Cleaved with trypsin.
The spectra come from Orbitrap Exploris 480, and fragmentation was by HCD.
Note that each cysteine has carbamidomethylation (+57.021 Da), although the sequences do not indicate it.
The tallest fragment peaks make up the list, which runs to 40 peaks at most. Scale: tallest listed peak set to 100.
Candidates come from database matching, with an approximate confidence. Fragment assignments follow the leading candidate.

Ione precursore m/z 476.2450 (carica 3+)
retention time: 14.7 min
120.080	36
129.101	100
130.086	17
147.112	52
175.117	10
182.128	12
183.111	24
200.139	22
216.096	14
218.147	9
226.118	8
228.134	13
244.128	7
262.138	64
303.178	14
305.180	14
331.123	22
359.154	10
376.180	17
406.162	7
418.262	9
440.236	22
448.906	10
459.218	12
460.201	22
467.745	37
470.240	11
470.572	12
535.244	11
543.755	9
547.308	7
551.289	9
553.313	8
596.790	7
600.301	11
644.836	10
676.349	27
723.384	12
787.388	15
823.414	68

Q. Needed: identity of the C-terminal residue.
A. R, arginine.

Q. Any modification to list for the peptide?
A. Yes, the peptide bears oxidation on M8.

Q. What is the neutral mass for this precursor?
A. 1425.713 Da, calculated as (m/z − 1.00728) × 3.

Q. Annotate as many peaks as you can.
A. {"y1": 175.117, "a2": 200.139, "b2": 228.134, "y2": 303.178, "y3": 440.236, "precursor-H2O 3+": 470.240, "precursor-NH3 3+": 470.572, "y9-NH3 2+": 535.244, "y9 2+": 543.755, "b5-H2O": 551.289, "y4": 553.313, "y10 2+": 600.301, "y6-CH4SO": 723.384, "y6": 787.388}

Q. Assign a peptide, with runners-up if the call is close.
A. QVLNNASM(ox)IHQR, 0.99

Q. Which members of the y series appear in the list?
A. y1, y2, y3, y4, y6, y9 and y10.

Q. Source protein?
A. Eukaryotic translation initiation factor 4E-2 (ife-2, Q21693), residues 165 to 176.

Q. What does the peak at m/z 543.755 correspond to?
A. The signal at m/z 543.755 corresponds to y9 2+, namely the last 9 residues (NNASMIHQR), charge 2+.

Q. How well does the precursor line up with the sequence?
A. Computed m/z 476.2455, giving -1.1 ppm error.